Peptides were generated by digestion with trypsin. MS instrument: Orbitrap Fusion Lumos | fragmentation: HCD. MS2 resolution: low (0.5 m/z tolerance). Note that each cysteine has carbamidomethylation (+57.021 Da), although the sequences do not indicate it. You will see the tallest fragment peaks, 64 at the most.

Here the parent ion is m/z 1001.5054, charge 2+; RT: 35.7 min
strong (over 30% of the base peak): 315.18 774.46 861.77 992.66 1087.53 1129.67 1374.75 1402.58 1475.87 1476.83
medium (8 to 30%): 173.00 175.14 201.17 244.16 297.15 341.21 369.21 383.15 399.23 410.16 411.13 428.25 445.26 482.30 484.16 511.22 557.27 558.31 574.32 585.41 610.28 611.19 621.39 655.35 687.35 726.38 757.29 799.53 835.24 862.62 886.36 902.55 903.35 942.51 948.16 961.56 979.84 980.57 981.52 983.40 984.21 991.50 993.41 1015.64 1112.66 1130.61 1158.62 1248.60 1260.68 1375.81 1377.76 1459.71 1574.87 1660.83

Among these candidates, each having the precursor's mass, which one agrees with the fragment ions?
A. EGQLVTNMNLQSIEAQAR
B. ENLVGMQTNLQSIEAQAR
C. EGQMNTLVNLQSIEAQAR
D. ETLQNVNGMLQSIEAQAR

A.

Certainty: 99%
Ion assignments: y(1) at 175.14, b(3)-H2O at 297.15, b(3) at 315.18, b(4) at 428.25, y(4) at 445.26, y(5) at 574.32, y(6) at 687.35, y(7) at 774.46, y(8) at 902.55, y(8) 13C at 903.35, p-H2O++ at 992.66, y(9) at 1015.64, y(10)-NH3 at 1112.66, y(10) at 1129.67, y(10) 13C at 1130.61, y(11) at 1260.68, y(12) at 1374.75, y(12) 13C at 1375.81, y(13) at 1475.87, y(13) 13C at 1476.83, y(14) at 1574.87